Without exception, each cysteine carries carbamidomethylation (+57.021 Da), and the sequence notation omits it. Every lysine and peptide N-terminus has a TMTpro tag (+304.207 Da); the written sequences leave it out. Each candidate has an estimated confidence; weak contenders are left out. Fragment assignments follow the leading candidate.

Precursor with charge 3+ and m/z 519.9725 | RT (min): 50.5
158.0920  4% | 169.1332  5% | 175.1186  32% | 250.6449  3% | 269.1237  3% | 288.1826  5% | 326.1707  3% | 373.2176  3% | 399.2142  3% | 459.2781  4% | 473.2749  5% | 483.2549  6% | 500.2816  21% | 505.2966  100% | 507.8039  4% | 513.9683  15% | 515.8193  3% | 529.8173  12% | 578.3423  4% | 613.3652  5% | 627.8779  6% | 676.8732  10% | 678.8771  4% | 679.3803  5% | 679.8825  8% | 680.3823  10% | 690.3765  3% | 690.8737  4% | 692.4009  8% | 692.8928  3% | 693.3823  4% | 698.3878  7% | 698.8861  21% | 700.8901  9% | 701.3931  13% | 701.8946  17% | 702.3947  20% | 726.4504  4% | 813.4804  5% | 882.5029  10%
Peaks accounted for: 158.0920 -> y1-NH3, 175.1186 -> y1, 250.6449 -> y4^2, 288.1826 -> b2^2, 326.1707 -> internal PVE, 373.2176 -> b4^2, 473.2749 -> b6^2, 483.2549 -> y4-NH3, 500.2816 -> y4, 513.9683 -> prec-H2O^3, 529.8173 -> b7^2, 578.3423 -> b8^2, 613.3652 -> y5, 627.8779 -> b9^2, 692.4009 -> b10^2, 726.4504 -> y6, 813.4804 -> y7, 882.5029 -> y8
Assignment: NRTS(-18.01)SIIPVER
Confidence: 0.80
Competing matches: NRT(-18.01)SSIIPVER - 0.10
The doubt is over which residue is modified.
From protein: Receptor-type tyrosine-protein phosphatase zeta (PTPRZ1, P23471); Position in protein: 2052-2062

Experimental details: This sample is of Homo sapiens origin. The sample: run type: fraction series; extract: Fe-NTA phosphopeptide enrichment; fraction: 4. Digestion: trypsin. Mass spectrometer Orbitrap Ascend, fragmentation HCD.